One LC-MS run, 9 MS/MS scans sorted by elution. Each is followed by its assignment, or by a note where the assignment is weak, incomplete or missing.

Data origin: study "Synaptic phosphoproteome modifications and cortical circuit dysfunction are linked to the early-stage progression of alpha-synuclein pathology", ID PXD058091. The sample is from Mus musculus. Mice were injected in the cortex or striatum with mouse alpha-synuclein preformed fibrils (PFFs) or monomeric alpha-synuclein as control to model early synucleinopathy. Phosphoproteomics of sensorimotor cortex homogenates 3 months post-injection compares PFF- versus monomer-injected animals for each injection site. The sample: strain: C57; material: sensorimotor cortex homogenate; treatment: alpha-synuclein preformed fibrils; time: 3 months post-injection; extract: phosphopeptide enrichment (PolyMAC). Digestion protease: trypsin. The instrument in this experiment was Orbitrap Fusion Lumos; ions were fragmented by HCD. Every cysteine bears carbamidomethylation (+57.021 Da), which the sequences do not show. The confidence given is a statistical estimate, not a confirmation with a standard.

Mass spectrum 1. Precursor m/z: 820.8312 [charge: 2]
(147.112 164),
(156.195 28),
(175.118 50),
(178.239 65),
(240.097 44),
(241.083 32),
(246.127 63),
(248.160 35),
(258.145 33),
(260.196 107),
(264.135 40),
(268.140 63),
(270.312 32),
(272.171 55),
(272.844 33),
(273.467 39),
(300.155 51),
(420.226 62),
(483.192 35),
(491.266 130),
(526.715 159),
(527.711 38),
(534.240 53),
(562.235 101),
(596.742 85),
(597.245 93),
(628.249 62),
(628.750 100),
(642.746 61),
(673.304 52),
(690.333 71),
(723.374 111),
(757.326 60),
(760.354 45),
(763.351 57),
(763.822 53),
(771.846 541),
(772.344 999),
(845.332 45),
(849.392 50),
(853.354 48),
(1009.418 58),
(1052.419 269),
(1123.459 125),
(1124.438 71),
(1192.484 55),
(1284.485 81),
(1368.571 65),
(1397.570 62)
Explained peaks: y1 +K 147.112 | y2 +L 260.196 | y3 +C 420.226 | y4 +A 491.266 | y7 +SCD 853.354 | b2-H3PO4 268.140 | b4-H3PO4 534.240 | b6-H3PO4 690.333 | b9-H3PO4 1052.419 | b9-H3PO4++ 526.715 | b10-H3PO4 1123.459 | b10-H3PO4++ 562.235 | prec-H3PO4++ 771.846 | prec-H3PO4++ 13C 772.344
Best hit: [Acetyl]-S[Phospho]RHEGVSCDACLK
Probability correct: 0.99
Elemental formula: C61H102N21O26PS2
Mass error: -0.3 ppm
Bonds covered: 5 of 12

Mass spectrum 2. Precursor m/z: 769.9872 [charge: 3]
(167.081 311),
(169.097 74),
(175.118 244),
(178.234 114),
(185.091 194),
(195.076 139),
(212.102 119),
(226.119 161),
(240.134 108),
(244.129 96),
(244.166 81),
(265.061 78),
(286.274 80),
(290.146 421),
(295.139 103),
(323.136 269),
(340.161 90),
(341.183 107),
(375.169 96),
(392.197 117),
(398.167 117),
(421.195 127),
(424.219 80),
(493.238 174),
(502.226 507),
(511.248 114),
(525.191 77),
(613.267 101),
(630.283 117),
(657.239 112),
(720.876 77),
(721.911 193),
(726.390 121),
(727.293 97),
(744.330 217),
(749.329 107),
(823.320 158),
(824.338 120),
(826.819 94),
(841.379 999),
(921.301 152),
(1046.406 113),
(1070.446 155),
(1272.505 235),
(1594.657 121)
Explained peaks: y1 +R 175.118 | y2 +D 290.146 | y4 +PD 502.226 | y5 +Q 630.283 | y6 +N 744.330 | y7 +P 841.379 | y7++ 421.195 | y10 +GGD 1070.446 | y12 +SD 1272.505 | y6-NH3 727.293 | int(PN) 212.102 | int(PQ) 226.119 | int(PNQ) 340.161
Best hit: GSTTSIPS[Phospho]PQSDGGDPNQPDDR
Probability correct: 0.50
Other contenders: GSTTS[Phospho]IPSPQSDGGDPNQPDDR (confidence 0.20); GS[Phospho]TTSIPSPQSDGGDPNQPDDR (confidence 0.05); GSTT[Phospho]SIPSPQSDGGDPNQPDDR (confidence 0.05)

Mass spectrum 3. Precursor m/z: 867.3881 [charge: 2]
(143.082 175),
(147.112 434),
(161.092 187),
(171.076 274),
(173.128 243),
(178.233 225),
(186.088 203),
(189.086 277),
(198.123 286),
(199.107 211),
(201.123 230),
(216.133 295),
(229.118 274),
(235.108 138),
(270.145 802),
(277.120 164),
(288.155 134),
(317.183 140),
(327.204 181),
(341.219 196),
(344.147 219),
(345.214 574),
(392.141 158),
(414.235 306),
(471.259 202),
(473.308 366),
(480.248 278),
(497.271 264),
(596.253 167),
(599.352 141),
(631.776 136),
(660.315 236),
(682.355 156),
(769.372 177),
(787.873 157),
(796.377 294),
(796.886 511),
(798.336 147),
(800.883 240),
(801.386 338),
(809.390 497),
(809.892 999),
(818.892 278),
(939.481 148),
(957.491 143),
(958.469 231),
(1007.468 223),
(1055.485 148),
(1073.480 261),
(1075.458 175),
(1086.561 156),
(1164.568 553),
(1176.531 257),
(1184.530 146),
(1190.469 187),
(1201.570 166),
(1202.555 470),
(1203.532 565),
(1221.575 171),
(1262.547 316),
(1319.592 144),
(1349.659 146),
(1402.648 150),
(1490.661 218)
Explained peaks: y1 +K 147.112 | y3 +PT 345.214 | y7 798.336 | b2 +KS 216.133 | b3 +T 317.183 | b6 +VED 660.315 | b9 +FEA 1007.468 | y3-H2O 327.204 | y4-H3PO4 414.235 | y12-H3PO4 1319.592 | b2-H2O 198.123 | b2-NH3 199.107
Best hit: KSTVEDFEANTS[Phospho]PTK
Probability correct: 0.80
Other contenders: STVEDFEANT[Phospho]SPTKK (confidence 0.15)

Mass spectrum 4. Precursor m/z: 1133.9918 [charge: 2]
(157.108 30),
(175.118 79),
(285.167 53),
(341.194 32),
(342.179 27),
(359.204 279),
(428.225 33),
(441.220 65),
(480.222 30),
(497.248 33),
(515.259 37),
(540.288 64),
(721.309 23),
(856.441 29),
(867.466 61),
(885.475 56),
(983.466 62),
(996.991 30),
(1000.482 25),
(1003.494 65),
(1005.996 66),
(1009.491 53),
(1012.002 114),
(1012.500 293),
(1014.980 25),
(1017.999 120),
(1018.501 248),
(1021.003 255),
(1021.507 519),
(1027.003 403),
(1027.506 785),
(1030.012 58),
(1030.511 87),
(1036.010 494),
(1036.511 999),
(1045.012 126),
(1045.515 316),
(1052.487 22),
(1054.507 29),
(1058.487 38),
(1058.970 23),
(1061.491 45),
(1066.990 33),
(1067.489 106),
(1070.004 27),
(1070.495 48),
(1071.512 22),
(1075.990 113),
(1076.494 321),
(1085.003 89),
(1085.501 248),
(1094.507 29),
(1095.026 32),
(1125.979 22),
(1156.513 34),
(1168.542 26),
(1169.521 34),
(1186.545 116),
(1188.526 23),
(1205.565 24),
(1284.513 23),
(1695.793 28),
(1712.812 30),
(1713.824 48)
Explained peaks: y1 +R 175.118 | y3 +PS 359.204 | y9 983.466 | y13++ 721.309 | b2 +RQ 285.167 | b11 1284.513 | y1-H2O 157.108 | y3-H2O 341.194 | y3-NH3 342.179 | y4-H3PO4 428.225 | y5-H3PO4 515.259 | y9-H3PO4 885.475 | b4-H3PO4 441.220 | b5-H3PO4 540.288 | b8-H3PO4 856.441 | b10-H3PO4 1071.512 | b11-H3PO4 1186.545 | prec-H3PO4++ 1085.003
Best hit: RQSS[Phospho]VTSQSQDVASLSS[Phospho]PSR
Probability correct: 0.45
Other contenders: RQS[Phospho]SVTSQSQDVASLSS[Phospho]PSR (confidence 0.30)

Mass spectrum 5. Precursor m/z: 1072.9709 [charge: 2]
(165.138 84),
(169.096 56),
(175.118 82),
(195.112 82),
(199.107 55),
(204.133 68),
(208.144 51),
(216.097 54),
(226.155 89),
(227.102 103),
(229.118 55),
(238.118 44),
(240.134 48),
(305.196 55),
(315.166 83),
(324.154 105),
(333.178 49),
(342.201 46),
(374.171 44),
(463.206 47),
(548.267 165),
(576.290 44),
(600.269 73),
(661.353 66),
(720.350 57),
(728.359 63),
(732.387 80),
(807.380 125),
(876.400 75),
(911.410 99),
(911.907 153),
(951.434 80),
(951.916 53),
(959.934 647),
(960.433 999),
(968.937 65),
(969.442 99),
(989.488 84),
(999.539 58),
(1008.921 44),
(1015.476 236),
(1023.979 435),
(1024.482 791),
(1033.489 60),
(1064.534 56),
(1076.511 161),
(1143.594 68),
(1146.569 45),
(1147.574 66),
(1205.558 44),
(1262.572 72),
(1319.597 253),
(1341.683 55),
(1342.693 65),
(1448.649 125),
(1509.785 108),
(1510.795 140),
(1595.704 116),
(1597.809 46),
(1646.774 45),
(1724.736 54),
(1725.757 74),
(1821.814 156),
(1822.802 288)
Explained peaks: y1 +R 175.118 | y3 +CQ 463.206 | y4 +L 576.290 | y6 +GS 720.350 | y7 +S 807.380 | y18++ 1008.921 | b2 +KP 226.155 | b6 728.359 | y8-H3PO4 876.400 | y9-H3PO4 989.488 | y10-H3PO4 1076.511 | y11-H3PO4 1205.558 | y12-H3PO4 1262.572 | y13-H3PO4 1319.597 | y14-H3PO4 1448.649 | y15-H3PO4 1595.704 | y16-H3PO4 1724.736 | y17-H3PO4 1821.814 | y17-H3PO4++ 911.410 | y18-H3PO4++ 959.934 | b2-H2O 208.144 | b3-H2O 305.196 | prec-H3PO4++ 1023.979 | int(PPE) 324.154 | int(PEF) 374.171 | int(PPEFE) 600.269 | y17-H3PO4++ 13C 911.907 | y18-H3PO4++ 13C 960.433 | prec-H3PO4++ 13C 1024.482
Best hit: KPPEFEGGESLS[Phospho]SGSLCQR
Probability correct: 0.95
Elemental formula: C86H138N25O35PS
Mass error: +1.3 ppm
Bonds covered: 8 of 18

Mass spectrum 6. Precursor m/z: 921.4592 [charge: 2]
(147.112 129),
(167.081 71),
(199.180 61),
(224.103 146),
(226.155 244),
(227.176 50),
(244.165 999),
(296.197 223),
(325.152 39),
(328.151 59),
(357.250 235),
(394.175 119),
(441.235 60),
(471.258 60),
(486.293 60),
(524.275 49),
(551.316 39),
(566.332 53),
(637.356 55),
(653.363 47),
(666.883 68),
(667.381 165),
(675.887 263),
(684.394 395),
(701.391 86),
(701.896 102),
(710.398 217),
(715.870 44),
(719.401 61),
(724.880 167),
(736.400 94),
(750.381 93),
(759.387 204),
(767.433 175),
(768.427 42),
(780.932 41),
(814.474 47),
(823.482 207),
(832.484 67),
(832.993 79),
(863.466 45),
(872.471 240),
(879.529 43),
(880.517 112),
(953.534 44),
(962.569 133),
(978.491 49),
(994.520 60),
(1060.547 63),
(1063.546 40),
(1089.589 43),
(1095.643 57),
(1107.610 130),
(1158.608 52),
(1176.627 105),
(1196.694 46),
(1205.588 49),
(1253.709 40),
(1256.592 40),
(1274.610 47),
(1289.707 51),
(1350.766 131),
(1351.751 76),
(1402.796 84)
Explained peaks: y1 +K 147.112 | y2 +P 244.165 | y3 +L 357.250 | y4 +E 486.293 | y6 +PT 684.394 | y8 +IT[Phospho] 978.491 | y13++ 724.880 | b2 +LL 227.176 | b3 +S[Phospho] 394.175 | y2-H2O 226.155 | y7-H3PO4 767.433 | y8-H3PO4 880.517 | y10-H3PO4 1095.643 | y11-H3PO4 1196.694 | y12-H3PO4 1253.709 | y13-H3PO4 1350.766 | y13-H3PO4++ 675.887 | y13-H2O++ 715.870 | y14-H3PO4++ 759.387 | b3-H3PO4 296.197 | b6-H3PO4 551.316 | b9-H3PO4 879.529 | b10-H3PO4 1060.547 | a2 199.180 | prec-H3PO4++ 872.471 | int(PTE) 328.151 | int(PTEL) 441.235 | int(PGTSK) 471.258
Best hit: LLS[Phospho]PGTSKIT[Phospho]PTELPK
Probability correct: 0.99
Elemental formula: C76H134N18O30P2
Mass error: +2.7 ppm
Bonds covered: 8 of 15

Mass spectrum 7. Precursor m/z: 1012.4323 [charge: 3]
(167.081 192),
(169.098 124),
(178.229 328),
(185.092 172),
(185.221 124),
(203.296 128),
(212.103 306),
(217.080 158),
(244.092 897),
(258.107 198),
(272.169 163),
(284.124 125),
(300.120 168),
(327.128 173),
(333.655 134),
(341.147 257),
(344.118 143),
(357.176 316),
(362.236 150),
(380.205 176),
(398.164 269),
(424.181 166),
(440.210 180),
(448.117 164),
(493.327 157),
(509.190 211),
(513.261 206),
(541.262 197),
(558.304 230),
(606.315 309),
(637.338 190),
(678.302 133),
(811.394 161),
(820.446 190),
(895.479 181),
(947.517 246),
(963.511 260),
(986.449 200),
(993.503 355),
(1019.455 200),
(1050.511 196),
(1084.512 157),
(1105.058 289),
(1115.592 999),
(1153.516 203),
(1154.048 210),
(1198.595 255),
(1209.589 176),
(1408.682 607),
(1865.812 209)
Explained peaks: y3 +SKK 362.236 | y5 +DE 606.315 | y7 +TI 820.446 | y9 +TE 1050.511 | y12 +PNF 1408.682 | b3 +GAE 258.107 | y16-NH3 1865.812 | y21-H2O++ 1153.516 | y21-NH3++ 1154.048 | b4-H2O 327.128 | b5-H2O 398.164 | int(NND) 344.118
Best hit: GAESAES[Phospho]ADAAIMNNDPNFTETIDESKK
Probability correct: 0.35
Other contenders: GAES[Phospho]AESADAAIMNNDPNFTETIDESKK (confidence 0.20)

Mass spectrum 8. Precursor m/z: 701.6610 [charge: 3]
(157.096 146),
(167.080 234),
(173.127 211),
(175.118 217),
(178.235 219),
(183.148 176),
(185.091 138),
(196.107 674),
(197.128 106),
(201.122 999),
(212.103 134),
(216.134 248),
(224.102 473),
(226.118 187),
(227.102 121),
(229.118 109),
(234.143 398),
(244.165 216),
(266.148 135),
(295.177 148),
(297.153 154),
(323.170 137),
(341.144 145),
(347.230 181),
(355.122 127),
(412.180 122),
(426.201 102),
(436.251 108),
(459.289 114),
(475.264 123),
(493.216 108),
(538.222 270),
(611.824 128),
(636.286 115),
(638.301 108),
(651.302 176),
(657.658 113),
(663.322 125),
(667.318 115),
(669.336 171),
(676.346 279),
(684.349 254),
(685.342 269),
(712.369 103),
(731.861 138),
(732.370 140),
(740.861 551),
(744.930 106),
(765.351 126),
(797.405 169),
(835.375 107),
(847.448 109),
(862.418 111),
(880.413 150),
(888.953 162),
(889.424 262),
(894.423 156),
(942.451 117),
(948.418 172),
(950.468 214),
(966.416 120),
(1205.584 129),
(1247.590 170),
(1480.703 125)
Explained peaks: y2 +SK 234.143 | y3 +L 347.230 | y10++ 611.824 | y11++ +E 676.346 | y12 +E 1480.703 | y12++ 740.861 | y13++ +L 797.405 | b2 +DI 229.118 | y2-H2O 216.134 | y12-H2O++ 731.861 | y15-H3PO4++ 888.953 | b4-H3PO4 412.180 | a2 201.122
Best hit: DIS[Phospho]NLEENDETRFILSK
Probability correct: 0.90
Elemental formula: C86H140N23O36P
Mass error: +2.0 ppm
Bonds covered: 7 of 16

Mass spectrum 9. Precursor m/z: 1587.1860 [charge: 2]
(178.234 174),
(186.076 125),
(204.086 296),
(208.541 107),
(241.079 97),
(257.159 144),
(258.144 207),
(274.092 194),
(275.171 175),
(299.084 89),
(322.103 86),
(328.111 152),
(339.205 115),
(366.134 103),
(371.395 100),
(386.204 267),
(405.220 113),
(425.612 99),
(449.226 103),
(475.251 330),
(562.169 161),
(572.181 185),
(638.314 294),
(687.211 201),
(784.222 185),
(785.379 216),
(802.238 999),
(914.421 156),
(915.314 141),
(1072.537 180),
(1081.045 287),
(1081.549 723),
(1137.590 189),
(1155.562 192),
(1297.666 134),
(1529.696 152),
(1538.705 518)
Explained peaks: y2 +QK 275.171 | y4 +AE 475.251 | y5 +Y 638.314 | y6 +F 785.379 | y7 +E 914.421 | y9 +LQ 1155.562 | y19++ 1081.045 | y20++ +I 1137.590 | y2-H2O 257.159 | y2-NH3 258.144 | y3-H2O 386.204 | y19-NH3++ 1072.537 | b2-H2O 241.079 | b3-H3PO4 328.111 | b5-H3PO4 572.181 | b6-H3PO4 687.211 | b7-H3PO4 802.238 | b8-H3PO4 915.314 | y19++ 13C 1081.549
Best hit: [Acetyl]-SES[Phospho]EDDDIPQLSSHTLAALQEFYAEQK
Probability correct: 0.65
Other contenders: [Acetyl]-S[Phospho]ESEDDDIPQLSSHTLAALQEFYAEQK (confidence 0.25)